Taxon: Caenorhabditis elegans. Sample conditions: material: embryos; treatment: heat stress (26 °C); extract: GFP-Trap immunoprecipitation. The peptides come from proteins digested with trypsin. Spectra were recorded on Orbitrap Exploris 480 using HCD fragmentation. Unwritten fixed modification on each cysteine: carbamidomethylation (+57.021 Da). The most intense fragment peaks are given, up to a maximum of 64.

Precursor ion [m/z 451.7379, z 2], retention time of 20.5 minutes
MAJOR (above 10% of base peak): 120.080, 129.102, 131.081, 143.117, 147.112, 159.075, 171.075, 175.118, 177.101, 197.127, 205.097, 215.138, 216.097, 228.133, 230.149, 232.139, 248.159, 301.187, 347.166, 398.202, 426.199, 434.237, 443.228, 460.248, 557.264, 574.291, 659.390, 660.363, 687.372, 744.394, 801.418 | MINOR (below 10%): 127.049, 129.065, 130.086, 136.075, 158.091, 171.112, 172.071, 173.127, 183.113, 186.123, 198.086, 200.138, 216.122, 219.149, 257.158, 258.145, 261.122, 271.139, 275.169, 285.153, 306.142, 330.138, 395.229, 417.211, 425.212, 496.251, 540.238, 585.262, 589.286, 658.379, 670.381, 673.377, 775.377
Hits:
1) TGGLNLN[Deamidated]GR (prob. 99%)
Modified residues: deamidation on N7
Elemental formula: C36H63N13O14
Theoretical neutral mass: 901.4617 Da
Error: -0.6 ppm
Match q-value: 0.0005
Source protein: Kinetochore protein ndc-80 (ndc-80, Q17635)
Residues: 8-16
Observed mass: 901.461 Da
Peak annotations: 131.081 a2, 143.117 int. GL-CO, 158.091 y1-NH3, 159.075 b2, 171.112 int. GL, 175.118 y1, 198.086 b3-H2O, 200.138 int. LN-CO, 216.097 b3, 228.133 int. LN, 232.139 y2, 285.153 int. GLN, 330.138 y3-NH3, 347.166 y3, 425.212 b5-H2O, 426.199 b5-NH3, 460.248 y4, 557.264 y5-NH3, 574.291 y5, 687.372 y6, 744.394 y7, 801.418 y8